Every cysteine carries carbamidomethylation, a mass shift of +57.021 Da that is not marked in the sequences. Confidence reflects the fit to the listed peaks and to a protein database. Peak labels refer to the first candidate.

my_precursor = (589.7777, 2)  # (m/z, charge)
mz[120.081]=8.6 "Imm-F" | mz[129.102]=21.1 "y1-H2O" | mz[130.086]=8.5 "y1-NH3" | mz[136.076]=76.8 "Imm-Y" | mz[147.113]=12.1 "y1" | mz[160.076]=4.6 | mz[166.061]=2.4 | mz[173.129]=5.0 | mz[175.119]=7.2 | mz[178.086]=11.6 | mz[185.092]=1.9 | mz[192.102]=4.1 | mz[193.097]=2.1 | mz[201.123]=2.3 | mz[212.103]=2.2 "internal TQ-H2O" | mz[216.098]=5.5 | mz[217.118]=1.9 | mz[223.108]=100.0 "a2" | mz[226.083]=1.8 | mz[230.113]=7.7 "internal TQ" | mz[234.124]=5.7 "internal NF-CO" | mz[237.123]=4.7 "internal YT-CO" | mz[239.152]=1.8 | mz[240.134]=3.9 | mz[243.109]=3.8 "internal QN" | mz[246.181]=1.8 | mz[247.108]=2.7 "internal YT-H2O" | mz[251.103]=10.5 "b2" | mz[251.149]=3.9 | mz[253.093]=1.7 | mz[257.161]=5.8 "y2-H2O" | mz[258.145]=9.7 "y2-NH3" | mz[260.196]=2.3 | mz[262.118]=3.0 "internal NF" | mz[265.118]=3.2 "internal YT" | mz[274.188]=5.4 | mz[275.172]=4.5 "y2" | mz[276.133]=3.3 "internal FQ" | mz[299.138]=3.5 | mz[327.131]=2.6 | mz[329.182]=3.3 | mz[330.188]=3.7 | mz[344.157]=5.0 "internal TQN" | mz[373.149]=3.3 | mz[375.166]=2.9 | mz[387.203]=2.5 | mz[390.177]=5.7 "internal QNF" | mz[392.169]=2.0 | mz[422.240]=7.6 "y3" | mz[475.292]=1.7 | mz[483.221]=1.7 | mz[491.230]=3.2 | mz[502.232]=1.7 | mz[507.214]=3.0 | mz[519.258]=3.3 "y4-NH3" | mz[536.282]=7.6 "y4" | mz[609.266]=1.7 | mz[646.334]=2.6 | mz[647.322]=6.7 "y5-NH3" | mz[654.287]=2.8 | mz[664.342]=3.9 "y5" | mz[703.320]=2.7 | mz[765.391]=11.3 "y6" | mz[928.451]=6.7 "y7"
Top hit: SYYTQNFQK, firm
Chemical formula: C54H75N13O17 | Mass error: +0.4 ppm | Bond coverage: 7 of 8 | From protein: ABC transporter, ATP-binding protein (TDE_1949, Q73LB6) | Location: 361-369 | Protein's organism: Treponema denticola | Observed mass: 1177.541 Da | Residues the ladder does not order: S1-Y2

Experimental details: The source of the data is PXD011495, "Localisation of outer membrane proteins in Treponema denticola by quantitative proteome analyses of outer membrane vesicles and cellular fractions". The sample was obtained from Treponema denticola ATCC 35405. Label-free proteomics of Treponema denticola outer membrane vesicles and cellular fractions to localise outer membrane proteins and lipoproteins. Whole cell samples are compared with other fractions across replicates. Sample details: strain: ATCC 35405. Digestion enzyme: trypsin. Instrument for these spectra: Q Exactive.